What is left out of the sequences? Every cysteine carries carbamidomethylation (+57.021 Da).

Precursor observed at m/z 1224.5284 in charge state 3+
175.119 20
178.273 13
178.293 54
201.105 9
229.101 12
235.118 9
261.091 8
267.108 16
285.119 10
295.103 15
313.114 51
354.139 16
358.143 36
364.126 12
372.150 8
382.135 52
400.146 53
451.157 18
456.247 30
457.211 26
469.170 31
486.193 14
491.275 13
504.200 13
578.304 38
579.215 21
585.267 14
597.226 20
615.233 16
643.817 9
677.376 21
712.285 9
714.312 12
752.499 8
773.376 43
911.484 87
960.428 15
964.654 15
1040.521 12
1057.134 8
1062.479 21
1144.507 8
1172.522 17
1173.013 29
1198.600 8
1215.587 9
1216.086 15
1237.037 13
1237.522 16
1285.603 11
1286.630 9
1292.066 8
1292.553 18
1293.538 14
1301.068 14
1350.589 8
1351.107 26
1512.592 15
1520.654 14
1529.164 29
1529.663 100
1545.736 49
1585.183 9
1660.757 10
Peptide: [Gln->pyro-Glu]-QGSGSSQPMEVQEGYGFGSDDPYSSAEPHVSGMKR [99%]
Modified residues: cyclisation to pyroglutamate on the N-terminus
Chemical formula: C154H227N43O58S2
Error: +1.6 ppm
Cleavages seen: 19 of 34
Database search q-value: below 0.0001
Protein: Transcription intermediary factor 1-beta (Trim28, Q62318)
Position in protein: 436-470
Matched peaks: 1529.663 = y28^2+ iso1; 911.484 = y8; 400.146 = b5; 382.135 = b5-H2O; 313.114 = b4; 1545.736 = y14; 773.376 = y14^2+; 578.304 = y5; 358.143 = internal-PME; 469.170 = b6-H2O; 456.247 = y8^2+; 1173.013 = y22^2+ iso1; 1529.164 = y28^2+; 457.211 = internal-PMEV; 1062.479 = y20^2+; 677.376 = y6; 597.226 = b7-H2O; 175.119 = y1; 1292.553 = y24-NH3^2+; 1172.522 = y22^2+; 615.233 = b7; 960.428 = y18^2+; 295.103 = b4-H2O; 1301.068 = y24^2+; 585.267 = internal-PMEVQ; 1520.654 = y28-NH3^2+; 491.275 = y4; 1237.037 = y23^2+; 1040.521 = y9; 229.101 = internal-PM; 714.312 = internal-PMEVQE; 1660.757 = y15; 285.119 = a4; 201.105 = internal-PM-CO; 235.118 = internal-PH; 712.285 = b8; 261.091 = internal-ME; 1198.600 = y11; 1292.066 = y24-H2O^2+; 372.150 = a5; 1350.589 = y25^2+

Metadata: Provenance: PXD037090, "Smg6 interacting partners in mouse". The sample originates from Mus musculus. Sample conditions: material: chromatoid body from testis; genotype: Smg6 germ-cell conditional knockout (Ngn3-Cre); extract: DDX4 immunoprecipitation (chromatoid body isolation). The digestion used trypsin. How were the spectra acquired? On LTQ Orbitrap Elite, using HCD.